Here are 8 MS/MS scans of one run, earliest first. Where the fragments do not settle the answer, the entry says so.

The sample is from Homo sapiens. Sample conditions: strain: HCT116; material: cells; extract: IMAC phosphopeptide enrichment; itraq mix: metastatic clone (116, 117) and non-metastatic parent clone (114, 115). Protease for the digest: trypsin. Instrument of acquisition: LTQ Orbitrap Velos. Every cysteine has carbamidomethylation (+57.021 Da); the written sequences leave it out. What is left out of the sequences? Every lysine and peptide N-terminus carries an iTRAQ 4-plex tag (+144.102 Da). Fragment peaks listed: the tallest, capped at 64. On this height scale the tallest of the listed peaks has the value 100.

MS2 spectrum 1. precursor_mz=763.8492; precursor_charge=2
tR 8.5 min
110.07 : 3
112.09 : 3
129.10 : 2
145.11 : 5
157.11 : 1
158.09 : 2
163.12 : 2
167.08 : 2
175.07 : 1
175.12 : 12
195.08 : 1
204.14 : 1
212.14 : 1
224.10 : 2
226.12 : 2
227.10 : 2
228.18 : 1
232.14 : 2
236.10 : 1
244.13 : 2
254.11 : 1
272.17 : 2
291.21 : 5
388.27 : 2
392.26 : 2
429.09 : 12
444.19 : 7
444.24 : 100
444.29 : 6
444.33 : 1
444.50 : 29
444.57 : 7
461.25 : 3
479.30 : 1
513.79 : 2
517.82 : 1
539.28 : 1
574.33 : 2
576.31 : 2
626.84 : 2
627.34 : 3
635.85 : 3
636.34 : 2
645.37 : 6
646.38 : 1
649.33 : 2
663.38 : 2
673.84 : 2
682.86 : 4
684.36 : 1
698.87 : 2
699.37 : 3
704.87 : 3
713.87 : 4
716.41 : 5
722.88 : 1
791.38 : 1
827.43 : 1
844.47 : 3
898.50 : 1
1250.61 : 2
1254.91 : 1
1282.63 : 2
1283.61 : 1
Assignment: SM(+15.99)S(+79.97)HQAAIASQR (0.85); alternatively S(+79.97)M(+15.99)SHQAAIASQR (0.10)
Same sequence; the site is what is uncertain.
Source protein: Vacuolar protein sorting-associated protein 26B (VPS26B, Q4G0F5)
Marked peaks (top candidate): 175.12 (y1+), 645.37 (y6+), 716.41 (y7+), 145.11 (cleaved tag), 844.47 (y8+), 112.09 (immonium R-NH3), 110.07 (immonium H), 699.37 (y7-NH3+), 461.25 (y4+), 574.33 (y5+), 158.09 (y1-NH3+), 232.14 (b1+), 204.14 (a1+), 157.11 (y1-H2O+), 827.43 (y8-NH3+)

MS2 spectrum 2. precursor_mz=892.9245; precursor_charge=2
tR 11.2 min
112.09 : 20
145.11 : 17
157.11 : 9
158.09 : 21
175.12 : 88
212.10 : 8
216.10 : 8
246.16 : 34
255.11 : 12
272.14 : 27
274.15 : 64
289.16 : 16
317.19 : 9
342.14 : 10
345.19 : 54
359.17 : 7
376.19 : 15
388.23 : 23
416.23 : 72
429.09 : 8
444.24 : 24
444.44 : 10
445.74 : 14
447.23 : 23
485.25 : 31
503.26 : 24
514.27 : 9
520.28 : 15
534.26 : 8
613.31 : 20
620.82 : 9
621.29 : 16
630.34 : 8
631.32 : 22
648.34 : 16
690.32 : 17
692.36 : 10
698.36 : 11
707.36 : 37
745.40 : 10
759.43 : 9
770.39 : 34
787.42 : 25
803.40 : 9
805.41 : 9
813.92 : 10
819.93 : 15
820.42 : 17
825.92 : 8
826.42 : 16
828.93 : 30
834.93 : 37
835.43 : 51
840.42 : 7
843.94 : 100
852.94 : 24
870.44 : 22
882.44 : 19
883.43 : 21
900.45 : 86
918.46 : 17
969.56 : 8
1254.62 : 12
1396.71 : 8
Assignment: EAASQRPLS(+79.97)SSASNR (0.85); alternatively EAASQRPLSS(+79.97)SASNR (0.10)
Same sequence; the site is what is uncertain.
Source protein: E3 ubiquitin-protein ligase HECTD1 (HECTD1, Q9ULT8)
Marked peaks (top candidate): 843.94 (precursor-H3PO4++), 175.12 (y1+), 900.45 (y9-H3PO4+), 416.23 (b3+), 274.15 (b1+), 345.19 (b2+), 707.36 (y14-H3PO4++), 246.16 (a1+), 770.39 (b6-NH3+), 485.25 (b4-H2O+), 272.14 (y2-NH3+), 787.42 (b6+), 503.26 (b4+), 388.23 (a3+), 447.23 (y4+), 631.32 (b5+), 158.09 (y1-NH3+), 112.09 (immonium R-NH3), 613.31 (b5-H2O+), 690.32 (y7-H3PO4+), 145.11 (cleaved tag), 621.29 (y6+), 289.16 (y2+), 376.19 (y3+), 759.43 (a6+), 803.40 (y8-H3PO4+), 317.19 (a2+), 157.11 (y1-H2O+), 620.82 (b11-H3PO4++), 534.26 (y5+), 216.10 (int SQ), 359.17 (y3-NH3+)

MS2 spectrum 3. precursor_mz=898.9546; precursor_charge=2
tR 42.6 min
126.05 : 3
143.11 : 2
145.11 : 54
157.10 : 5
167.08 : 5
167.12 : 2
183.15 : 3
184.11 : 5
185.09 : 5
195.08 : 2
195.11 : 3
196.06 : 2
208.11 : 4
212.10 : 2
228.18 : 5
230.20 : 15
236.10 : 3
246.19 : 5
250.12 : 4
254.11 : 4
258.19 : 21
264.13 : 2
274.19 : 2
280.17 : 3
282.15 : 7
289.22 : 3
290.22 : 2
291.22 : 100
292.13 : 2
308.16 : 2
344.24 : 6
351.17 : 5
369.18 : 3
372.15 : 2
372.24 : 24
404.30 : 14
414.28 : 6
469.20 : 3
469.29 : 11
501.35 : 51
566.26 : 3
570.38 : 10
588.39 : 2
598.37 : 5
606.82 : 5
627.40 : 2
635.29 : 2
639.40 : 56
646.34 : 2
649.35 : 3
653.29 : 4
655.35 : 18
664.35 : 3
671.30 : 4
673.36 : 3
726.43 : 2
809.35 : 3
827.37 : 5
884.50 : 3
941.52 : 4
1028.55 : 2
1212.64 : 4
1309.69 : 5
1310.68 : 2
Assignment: INPPS(+79.97)SGGTSSSPIK (0.20); alternatively INPPSS(+79.97)GGTSSSPIK (0.20); alternatively INPPSSGGTS(+79.97)SSPIK (0.15); alternatively INPPSSGGTSSS(+79.97)PIK (0.15); alternatively none of these (0.30)
Same sequence; the site is what is uncertain.
Marked peaks (top candidate): 291.22 (y1+), 145.11 (cleaved tag), 501.35 (y3+), 372.24 (b2+), 258.19 (b1+), 230.20 (a1+), 404.30 (y2+), 469.29 (b3+), 570.38 (y4-H2O+), 344.24 (a2+), 184.11 (int NP-CO), 167.08 (int SP-H2O), 157.10 (int SP-CO), 185.09 (int SP), 664.35 (y13-H3PO4++), 195.11 (int PP), 274.19 (y1-NH3+), 167.12 (int PP-CO), 212.10 (int NP), 588.39 (y4+)

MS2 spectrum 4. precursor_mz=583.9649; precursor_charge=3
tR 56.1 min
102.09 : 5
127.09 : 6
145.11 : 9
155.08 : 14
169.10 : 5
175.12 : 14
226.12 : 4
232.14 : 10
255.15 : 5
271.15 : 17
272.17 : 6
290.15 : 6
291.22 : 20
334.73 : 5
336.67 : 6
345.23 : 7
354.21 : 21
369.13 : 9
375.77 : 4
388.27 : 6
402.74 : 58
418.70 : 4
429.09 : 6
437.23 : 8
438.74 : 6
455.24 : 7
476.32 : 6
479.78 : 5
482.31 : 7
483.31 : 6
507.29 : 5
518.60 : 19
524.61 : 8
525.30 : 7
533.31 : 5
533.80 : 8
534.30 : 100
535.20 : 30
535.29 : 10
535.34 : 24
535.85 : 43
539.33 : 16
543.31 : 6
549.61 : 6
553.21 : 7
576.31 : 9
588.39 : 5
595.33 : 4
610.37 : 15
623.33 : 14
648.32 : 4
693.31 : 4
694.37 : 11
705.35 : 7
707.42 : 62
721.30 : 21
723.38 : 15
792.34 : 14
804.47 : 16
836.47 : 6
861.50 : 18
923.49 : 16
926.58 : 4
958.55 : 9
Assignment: GS(+79.97)PSPAAPGPPAGPLPR (0.98)
Source protein: Capping protein, Arp2/3 and myosin-I linker protein 2 (CARMIL2, Q6F5E8)
Marked peaks: 707.42 (y7+), 402.74 (y8++), 535.20 (b4-H2O+), 721.30 (b6+), 354.21 (y7++), 861.50 (y9+), 271.15 (b2-H3PO4+), 539.33 (y5+), 804.47 (y8+), 610.37 (y6+), 175.12 (y1+), 155.08 (int PG), 623.33 (b6-H3PO4+), 792.34 (b7+), 694.37 (b7-H3PO4+), 369.13 (b2+), 145.11 (cleaved tag), 958.55 (y10+), 482.31 (y4+), 553.21 (b4+), 455.24 (b4-H3PO4+), 272.17 (y2+), 127.09 (int PG-CO), 479.78 (y10++), 169.10 (int PA), 533.31 (int PPAGPL), 255.15 (y2-NH3+), 693.31 (a6+), 226.12 (int APG)

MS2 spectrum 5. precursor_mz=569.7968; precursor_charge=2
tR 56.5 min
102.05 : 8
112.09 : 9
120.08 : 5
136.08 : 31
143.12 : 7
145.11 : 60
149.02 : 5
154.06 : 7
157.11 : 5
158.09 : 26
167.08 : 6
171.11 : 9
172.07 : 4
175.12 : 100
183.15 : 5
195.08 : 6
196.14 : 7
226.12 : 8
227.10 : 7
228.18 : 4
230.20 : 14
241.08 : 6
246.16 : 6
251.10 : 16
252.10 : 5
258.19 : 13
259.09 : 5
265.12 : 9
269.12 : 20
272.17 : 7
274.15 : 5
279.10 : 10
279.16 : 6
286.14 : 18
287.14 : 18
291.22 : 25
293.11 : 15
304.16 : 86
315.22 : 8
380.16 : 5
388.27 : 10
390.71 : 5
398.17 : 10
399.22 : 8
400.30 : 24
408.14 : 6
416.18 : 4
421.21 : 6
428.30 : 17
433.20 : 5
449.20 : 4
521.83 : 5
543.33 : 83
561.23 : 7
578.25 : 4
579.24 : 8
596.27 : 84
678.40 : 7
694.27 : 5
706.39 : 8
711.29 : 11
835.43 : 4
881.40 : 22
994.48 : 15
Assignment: LGLDYEER (0.99)
Source protein: Prohibitin-2 (PHB2, Q99623)
Marked peaks: 175.12 (y1+), 304.16 (y2+), 596.27 (y4+), 543.33 (b4+), 145.11 (cleaved tag), 136.08 (immonium Y), 158.09 (y1-NH3+), 400.30 (a3+), 881.40 (y7+), 287.14 (y2-NH3+), 286.14 (int GLD), 428.30 (b3+), 251.10 (int DY-CO), 293.11 (int YE), 230.20 (a1+), 258.19 (b1+), 711.29 (y5+), 279.10 (int DY), 112.09 (immonium R-NH3), 265.12 (int YE-CO), 171.11 (int GL), 102.05 (immonium E), 579.24 (y4-NH3+), 706.39 (b5+), 315.22 (b2+), 678.40 (a5+), 143.12 (int GL-CO), 408.14 (int DYE), 241.08 (int EE-H2O), 433.20 (y3+), 259.09 (int EE), 694.27 (y5-NH3+), 157.11 (y1-H2O+), 449.20 (int GLDY), 835.43 (b6+), 416.18 (y3-NH3+)

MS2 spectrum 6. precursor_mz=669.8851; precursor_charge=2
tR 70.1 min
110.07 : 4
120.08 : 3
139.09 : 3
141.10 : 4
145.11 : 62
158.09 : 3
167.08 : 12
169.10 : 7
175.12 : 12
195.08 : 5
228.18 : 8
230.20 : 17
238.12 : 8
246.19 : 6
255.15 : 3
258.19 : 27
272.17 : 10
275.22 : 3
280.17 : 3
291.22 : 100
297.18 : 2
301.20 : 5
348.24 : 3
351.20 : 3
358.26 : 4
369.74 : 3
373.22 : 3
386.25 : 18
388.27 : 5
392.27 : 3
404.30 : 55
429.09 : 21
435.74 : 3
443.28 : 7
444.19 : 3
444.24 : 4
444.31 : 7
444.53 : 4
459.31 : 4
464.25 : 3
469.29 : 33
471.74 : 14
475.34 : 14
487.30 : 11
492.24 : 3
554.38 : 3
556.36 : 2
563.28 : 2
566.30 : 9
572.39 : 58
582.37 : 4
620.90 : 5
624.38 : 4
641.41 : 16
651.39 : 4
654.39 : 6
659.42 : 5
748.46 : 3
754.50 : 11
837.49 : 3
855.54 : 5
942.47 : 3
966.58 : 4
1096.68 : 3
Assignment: LQTLS(+79.97)PALK (0.95); alternatively LQT(+79.97)LSPALK (0.05)
Same sequence; the site is what is uncertain.
Source protein: Origin recognition complex subunit 1 (ORC1, Q13415)
Marked peaks (top candidate): 291.22 (y1+), 145.11 (cleaved tag), 572.39 (y4+), 404.30 (y2+), 469.29 (b3-H2O+), 258.19 (b1+), 386.25 (b2+), 230.20 (a1+), 641.41 (y5-H3PO4+), 475.34 (y3+), 754.50 (y6-H3PO4+), 487.30 (b3+), 169.10 (int PA), 855.54 (y7-H3PO4+), 620.90 (precursor-H3PO4++), 358.26 (a2+), 582.37 (b4-H2O+), 459.31 (a3+), 141.10 (int PA-CO), 554.38 (y4-H2O+), 837.49 (b7-H3PO4+)

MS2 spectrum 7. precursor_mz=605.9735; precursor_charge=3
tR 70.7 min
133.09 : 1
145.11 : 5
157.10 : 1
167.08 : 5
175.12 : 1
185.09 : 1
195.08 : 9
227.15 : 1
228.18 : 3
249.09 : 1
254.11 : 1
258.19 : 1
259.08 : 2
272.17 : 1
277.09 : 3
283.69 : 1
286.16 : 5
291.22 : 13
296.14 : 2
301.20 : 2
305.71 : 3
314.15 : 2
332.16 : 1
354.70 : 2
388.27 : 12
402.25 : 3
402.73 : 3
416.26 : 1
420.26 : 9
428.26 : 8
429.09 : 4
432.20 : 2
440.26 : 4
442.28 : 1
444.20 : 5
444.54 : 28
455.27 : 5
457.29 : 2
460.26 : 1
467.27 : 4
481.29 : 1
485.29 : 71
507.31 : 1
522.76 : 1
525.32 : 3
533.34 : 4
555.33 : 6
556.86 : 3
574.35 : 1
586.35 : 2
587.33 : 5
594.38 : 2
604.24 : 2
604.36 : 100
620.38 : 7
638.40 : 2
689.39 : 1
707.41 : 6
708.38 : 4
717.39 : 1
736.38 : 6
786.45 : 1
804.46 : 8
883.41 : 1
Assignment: ITS(+79.97)PLM(+15.99)EPSSIEK (0.85); alternatively IT(+79.97)SPLM(+15.99)EPSSIEK (0.10)
Same sequence; the site is what is uncertain.
Source protein: Proteasome subunit alpha type-5 (PSMA5, P28066)
Marked peaks (top candidate): 291.22 (y1+), 420.26 (y2+), 804.46 (y6+), 428.26 (b3-H3PO4+), 620.38 (y4+), 707.41 (y5+), 736.38 (b5+), 145.11 (cleaved tag), 533.34 (y3+), 708.38 (a5+), 402.25 (y2-H2O+), 402.73 (y6++), 525.32 (b4-H3PO4+), 638.40 (b5-H3PO4+), 258.19 (b1+), 883.41 (b6+), 786.45 (y6-H2O+), 689.39 (y5-H2O+)

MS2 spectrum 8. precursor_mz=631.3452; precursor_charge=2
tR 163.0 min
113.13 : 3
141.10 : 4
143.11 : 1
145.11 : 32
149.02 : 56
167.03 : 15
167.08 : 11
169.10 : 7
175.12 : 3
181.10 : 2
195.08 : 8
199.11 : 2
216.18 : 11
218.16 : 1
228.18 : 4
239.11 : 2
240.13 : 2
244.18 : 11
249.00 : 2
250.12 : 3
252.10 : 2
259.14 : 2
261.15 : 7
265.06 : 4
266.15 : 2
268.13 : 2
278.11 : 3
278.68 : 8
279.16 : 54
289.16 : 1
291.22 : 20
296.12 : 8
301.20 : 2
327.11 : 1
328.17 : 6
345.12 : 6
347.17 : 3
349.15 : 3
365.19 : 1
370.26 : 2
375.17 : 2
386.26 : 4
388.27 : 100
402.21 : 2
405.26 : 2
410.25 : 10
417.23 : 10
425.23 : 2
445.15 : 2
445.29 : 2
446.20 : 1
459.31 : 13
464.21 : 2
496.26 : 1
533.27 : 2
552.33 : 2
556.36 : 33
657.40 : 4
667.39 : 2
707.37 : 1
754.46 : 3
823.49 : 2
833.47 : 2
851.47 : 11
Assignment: VPS(+79.97)PTPAPK (0.99)
Source protein: Serine/arginine repetitive matrix protein 2 (SRRM2, Q9UQ35)
Marked peaks: 388.27 (y2+), 556.36 (y4+), 145.11 (cleaved tag), 291.22 (y1+), 459.31 (y3+), 216.18 (a1+), 244.18 (b1+), 410.25 (b3-H3PO4+), 278.68 (y4++), 169.10 (int PA), 141.10 (int PA-CO), 657.40 (y5+), 265.06 (int PS(+79.97)), 754.46 (y6+), 181.10 (int PT-H2O), 199.11 (int PT), 370.26 (y2-H2O+), 823.49 (y7-H3PO4+), 266.15 (int PAP)